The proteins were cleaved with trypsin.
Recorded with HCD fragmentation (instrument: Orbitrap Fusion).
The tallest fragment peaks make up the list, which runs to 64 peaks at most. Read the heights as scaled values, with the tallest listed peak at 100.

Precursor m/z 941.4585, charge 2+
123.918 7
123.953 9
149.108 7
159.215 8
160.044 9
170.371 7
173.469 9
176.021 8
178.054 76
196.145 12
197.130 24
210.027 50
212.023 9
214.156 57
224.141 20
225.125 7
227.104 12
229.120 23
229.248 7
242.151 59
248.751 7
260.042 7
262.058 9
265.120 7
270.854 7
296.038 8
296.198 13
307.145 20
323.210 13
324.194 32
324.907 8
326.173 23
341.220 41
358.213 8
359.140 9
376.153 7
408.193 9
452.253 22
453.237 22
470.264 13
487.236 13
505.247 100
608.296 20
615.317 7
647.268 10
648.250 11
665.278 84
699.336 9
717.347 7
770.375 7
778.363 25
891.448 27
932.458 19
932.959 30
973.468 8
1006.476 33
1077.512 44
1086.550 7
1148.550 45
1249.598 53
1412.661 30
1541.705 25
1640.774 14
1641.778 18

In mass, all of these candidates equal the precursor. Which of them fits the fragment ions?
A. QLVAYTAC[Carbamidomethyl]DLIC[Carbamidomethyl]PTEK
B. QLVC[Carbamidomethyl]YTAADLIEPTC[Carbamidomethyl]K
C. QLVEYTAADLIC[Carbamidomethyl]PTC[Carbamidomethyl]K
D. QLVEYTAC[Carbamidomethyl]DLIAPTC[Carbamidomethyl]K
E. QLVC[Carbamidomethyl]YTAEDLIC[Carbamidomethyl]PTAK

Option C, QLVEYTAADLIC[Carbamidomethyl]PTC[Carbamidomethyl]K. b and y ions matched in the spectrum: 4 for A, 7 for B, 16 for C, 12 for D and 4 for E.

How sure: secure, 99%
Ions assigned: 214.156 (a2+), 224.141 (b2-H2O+), 225.125 (b2-NH3+), 229.120 (internal VE), 242.151 (b2+), 265.120 (internal YT), 307.145 (y2+), 323.210 (b3-H2O+), 324.194 (b3-NH3+), 341.220 (b3+), 359.140 (internal C[Carbamidomethyl]PT), 408.193 (y3+), 452.253 (b4-H2O+), 453.237 (b4-NH3+), 470.264 (b4+), 487.236 (y4-H2O+), 505.247 (y4+), 615.317 (b5-H2O+), 647.268 (y5-H2O+), 648.250 (y5-NH3+), 665.278 (y5+), 717.347 (b6-NH3+), 778.363 (y6+), 891.448 (y7+), 932.458 (p-H2O++), 932.959 (p-H2O++ isotope), 973.468 (b9-H2O+), 1006.476 (y8+), 1077.512 (y9+), 1086.550 (b10-H2O+), 1148.550 (y10+), 1249.598 (y11+), 1412.661 (y12+), 1541.705 (y13+), 1640.774 (y14+), 1641.778 (y14+ isotope)